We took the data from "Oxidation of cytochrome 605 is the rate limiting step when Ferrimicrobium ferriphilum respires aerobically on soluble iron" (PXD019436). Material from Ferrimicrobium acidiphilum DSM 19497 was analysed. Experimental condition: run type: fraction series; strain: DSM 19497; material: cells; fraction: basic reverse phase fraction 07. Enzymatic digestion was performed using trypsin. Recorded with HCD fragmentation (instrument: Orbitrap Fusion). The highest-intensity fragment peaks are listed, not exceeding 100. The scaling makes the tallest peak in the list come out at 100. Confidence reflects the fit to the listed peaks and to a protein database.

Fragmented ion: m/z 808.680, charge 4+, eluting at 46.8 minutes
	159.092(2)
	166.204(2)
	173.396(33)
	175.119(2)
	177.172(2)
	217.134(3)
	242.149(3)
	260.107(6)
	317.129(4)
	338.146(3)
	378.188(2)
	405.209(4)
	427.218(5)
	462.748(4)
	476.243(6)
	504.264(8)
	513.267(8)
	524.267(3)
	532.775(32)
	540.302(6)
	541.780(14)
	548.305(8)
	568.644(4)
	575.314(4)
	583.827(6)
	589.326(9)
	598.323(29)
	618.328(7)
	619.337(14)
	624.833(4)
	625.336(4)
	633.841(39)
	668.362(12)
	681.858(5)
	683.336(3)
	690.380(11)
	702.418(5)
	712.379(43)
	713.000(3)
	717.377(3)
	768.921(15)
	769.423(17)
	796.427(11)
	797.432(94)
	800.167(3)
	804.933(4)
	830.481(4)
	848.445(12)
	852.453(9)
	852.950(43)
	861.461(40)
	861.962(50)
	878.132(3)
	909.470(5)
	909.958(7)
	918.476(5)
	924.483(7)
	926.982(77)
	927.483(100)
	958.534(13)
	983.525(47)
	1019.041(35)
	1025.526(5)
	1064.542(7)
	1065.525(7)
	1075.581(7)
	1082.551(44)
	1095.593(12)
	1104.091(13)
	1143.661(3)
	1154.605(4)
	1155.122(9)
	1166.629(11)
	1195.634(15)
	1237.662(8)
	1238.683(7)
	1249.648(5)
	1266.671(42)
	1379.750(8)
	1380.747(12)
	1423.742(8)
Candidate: PLSELQQQTGLAIMQGIWAAHQQILATER
P(correct): 50%
Other candidates: LPSELQQQTGLAIMQGIWAAHQQILATER (25%)
Two adjacent residues could be the other way round.
Neutral mass: 3230.691 Da
What each peak is, taking the likeliest candidate:
* 175.119 = y1+
* 405.209 = y3+
* 476.243 = y4+
* 589.326 = y5+
* 702.418 = y6+
* 830.481 = y7+
* 958.534 = y8+
* 1095.593 = y9+
* 548.305 = y9++
* 1166.629 = y10+
* 583.827 = y10++
* 1237.662 = y11+
* 619.337 = y11++
* 1423.742 = y12+
* 712.379 = y12++
* 768.921 = y13++
* 797.432 = y14++
* 861.461 = y15++
* 926.982 = y16++
* 618.328 = y16+++
* 983.525 = y17++
* 1019.041 = y18++
* 1075.581 = y19++
* 1104.091 = y20++
* 1154.605 = y21++
* 427.218 = b4+
* 540.302 = b5+
* 668.362 = b6+
* 796.427 = b7+
* 924.483 = b8+
* 1025.526 = b9+
* 1082.551 = b10+
* 1195.634 = b11+
* 1266.671 = b12+
* 1379.750 = b13+
* 575.314 = y10-NH3++
* 852.453 = y15-H2O++
* 852.950 = y15-NH3++
* 918.476 = y16-NH3++
* 1064.542 = b10-H2O+
* 1065.525 = b10-NH3+
* 1249.648 = b12-NH3+
* 1238.683 = a12+
* 242.149 = int LQ
* 260.107 = int MQ
* 317.129 = int MQG
* 159.092 = Imm-W
* 769.423 = y13++ isotope
* 861.962 = y15++ isotope
* 927.483 = y16++ isotope
* 1380.747 = b13+ isotope